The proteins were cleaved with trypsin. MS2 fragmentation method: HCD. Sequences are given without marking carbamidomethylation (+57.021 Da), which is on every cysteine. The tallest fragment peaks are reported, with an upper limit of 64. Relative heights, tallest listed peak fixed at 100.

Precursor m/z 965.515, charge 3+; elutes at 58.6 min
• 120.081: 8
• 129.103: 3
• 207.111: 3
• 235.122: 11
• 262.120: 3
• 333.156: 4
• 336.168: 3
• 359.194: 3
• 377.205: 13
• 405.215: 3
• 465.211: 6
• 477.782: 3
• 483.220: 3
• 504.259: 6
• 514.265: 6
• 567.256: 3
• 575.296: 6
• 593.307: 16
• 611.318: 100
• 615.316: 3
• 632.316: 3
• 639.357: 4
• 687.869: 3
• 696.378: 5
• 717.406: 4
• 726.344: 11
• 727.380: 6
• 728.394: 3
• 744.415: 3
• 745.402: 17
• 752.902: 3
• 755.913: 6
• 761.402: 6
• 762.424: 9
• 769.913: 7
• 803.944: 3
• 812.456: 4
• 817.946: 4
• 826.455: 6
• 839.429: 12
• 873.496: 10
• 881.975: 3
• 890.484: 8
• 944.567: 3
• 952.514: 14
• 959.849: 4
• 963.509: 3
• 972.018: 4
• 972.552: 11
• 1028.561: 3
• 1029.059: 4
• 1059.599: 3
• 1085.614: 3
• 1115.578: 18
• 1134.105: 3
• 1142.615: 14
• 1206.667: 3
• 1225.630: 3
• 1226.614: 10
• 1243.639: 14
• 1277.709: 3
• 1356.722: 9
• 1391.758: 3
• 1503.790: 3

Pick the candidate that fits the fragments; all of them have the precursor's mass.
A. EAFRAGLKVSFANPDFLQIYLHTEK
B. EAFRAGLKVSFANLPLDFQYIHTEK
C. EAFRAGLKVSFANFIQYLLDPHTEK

Option C. Match counts for b and y ions: 15 for A, 15 for B and 27 for C.

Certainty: 99%
Ion assignments: y5 = 611.32, y9 = 1115.58, b7 = 745.40, y5-H2O = 593.31, y10 = 1243.64, y8 = 952.51, b20++ = 1142.62, y3 = 377.21, y7 = 839.43, internal-PH = 235.12, y6 = 726.34, b8 = 873.50, y10-NH3 = 1226.61, y11 = 1356.72, imm. F = 120.08, b16++ = 890.48, b14++ = 769.91, b15++ = 826.46, b14-NH3++ = 761.40, internal-PHTE = 465.21, b4 = 504.26, y4 = 514.27, b5 = 575.30, b13++ = 696.38, internal-FAN = 333.16, b18++ iso1 = 1029.06, prec-NH3+++ = 959.85, b15-NH3++ = 817.95, b17++ = 972.02, b12++ = 639.36, a7 = 717.41, y10-H2O = 1225.63, b12 = 1277.71, y1-H2O = 129.10, b6 = 632.32, internal-IQY = 405.22, b20-NH3++ = 1134.11, b13-NH3++ = 687.87, internal-PHT = 336.17, internal-NF = 262.12, b18++ = 1028.56, b10 = 1059.60, b11 = 1206.67, y12 = 1503.79, b9-H2O++ = 477.78, b16-NH3++ = 881.98, b17-NH3++ = 963.51, y3-H2O = 359.19, b13 = 1391.76